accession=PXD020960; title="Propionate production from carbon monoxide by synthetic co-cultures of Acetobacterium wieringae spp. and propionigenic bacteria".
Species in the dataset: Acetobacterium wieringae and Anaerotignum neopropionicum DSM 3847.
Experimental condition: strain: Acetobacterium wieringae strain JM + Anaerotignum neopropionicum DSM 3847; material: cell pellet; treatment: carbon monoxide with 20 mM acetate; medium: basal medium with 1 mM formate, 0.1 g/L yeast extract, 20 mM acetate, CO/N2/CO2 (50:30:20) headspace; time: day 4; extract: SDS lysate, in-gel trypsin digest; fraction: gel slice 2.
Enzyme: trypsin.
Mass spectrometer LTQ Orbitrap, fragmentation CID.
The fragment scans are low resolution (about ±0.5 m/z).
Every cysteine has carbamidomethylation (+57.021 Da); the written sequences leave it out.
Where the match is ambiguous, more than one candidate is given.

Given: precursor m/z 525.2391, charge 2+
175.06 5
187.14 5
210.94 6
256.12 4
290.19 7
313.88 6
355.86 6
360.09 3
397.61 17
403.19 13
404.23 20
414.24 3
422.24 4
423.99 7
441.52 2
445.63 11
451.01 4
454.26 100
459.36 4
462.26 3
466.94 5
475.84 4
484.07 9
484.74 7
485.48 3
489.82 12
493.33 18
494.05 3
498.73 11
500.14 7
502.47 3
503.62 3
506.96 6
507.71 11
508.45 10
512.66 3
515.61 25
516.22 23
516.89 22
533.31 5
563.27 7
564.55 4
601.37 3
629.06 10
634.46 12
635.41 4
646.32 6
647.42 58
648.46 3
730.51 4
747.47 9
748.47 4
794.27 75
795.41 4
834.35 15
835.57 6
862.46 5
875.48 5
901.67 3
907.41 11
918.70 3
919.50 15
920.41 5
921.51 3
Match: AAIM(ox)NENDR [0.99]
PTMs: oxidation on M4
Calculated monoisotopic mass: 1048.4608 Da
Precursor mass error: +2.8 ppm
Share of listed intensity explained: 51%
Cleavages seen: 8 of 8
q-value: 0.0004
From protein: Aldehyde ferredoxin oxidoreductase family protein (FXB42_01365, A0A5D0WVH4)
Protein's organism: Acetobacterium wieringae
Precursor neutral mass: 1048.464 Da
Ion assignments: 175.06 [y1 +R] | 290.19 [y2 +D] | 404.23 [y3 +N] | 533.31 [y4 +E] | 647.42 [y5 +N] | 794.27 [y6 +M(ox)] | 397.61 [y6++] | 907.41 [y7 +I] | 454.26 [y7++] | 489.82 [y8++ +A] | 256.12 [b3 +AAI] | 403.19 [b4 +M(ox)] | 646.32 [b6 +NE] | 875.48 [b8 +ND] | 500.14 [b5-NH3] | 648.46 [y5 13C] | 795.41 [y6 13C]